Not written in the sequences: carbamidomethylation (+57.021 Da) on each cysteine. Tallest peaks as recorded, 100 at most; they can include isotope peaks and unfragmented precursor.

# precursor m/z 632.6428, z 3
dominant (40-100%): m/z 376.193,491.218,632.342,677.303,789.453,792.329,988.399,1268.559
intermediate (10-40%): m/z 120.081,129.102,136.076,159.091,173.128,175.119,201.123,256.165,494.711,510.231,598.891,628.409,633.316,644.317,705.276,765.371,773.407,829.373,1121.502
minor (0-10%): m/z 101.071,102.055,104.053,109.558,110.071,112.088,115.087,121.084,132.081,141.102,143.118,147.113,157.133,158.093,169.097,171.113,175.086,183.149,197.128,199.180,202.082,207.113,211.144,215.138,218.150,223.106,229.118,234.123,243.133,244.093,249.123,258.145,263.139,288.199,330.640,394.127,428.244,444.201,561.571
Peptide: SIADKLFDTLDWDGSGR
Probability correct: 99%
Other possibilities: none
Modifications: none
Elemental formula: C83H126N22O29
Monoisotopic mass: 1894.9061 Da
Mass error: +0.2 ppm
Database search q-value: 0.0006
Neutral mass: 1894.907 Da
Explained peaks: 112.088 Imm-R-NH3 | 120.081 Imm-F | 121.084 Imm-F iso1 | 158.093 y1-NH3 | 159.091 Imm-W | 173.128 a2 | 175.119 y1 | 197.128 int TL-H2O | 201.123 b2 | 202.082 int GSG | 215.138 int TL | 229.118 int LD | 258.145 b5++ | 330.640 y6-NH3++ | 376.193 y4 | 444.201 y8-H2O++ | 491.218 y5 | 677.303 y6 | 792.329 y7 | 1121.502 y10 | 1268.559 y11

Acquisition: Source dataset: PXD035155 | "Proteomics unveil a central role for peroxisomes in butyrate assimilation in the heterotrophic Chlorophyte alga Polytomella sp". Sample origin: Polytomella sp. SAG 198.80. Protease for the digest: trypsin. Recorded on Q Exactive HF.